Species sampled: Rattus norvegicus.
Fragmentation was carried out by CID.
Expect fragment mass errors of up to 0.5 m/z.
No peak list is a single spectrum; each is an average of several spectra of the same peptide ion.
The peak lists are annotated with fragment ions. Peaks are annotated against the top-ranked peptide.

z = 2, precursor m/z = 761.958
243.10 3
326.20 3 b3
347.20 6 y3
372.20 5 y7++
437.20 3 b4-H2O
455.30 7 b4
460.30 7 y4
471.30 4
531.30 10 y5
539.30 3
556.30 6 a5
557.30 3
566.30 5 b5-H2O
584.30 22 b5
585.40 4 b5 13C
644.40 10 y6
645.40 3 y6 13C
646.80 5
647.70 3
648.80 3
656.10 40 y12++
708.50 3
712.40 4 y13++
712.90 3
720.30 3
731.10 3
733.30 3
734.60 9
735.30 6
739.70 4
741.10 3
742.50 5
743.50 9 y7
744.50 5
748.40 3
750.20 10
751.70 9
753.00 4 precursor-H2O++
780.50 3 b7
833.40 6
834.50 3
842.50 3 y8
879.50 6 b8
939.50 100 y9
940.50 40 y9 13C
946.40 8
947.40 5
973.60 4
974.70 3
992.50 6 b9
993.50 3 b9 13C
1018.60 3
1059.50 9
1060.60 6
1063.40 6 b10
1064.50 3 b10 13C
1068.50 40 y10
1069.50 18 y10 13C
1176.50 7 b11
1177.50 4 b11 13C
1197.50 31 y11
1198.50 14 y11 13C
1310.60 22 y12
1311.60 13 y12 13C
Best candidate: VLLEEPVVLALAEK
Estimated confidence: 0.99
Competing matches: none close
Explained intensity: 77%; Source protein: Aldo-keto reductase family 1 member A1 (Akr1a1, P51635); Taxon: Rattus norvegicus; Order not shown by the fragments: A12-K14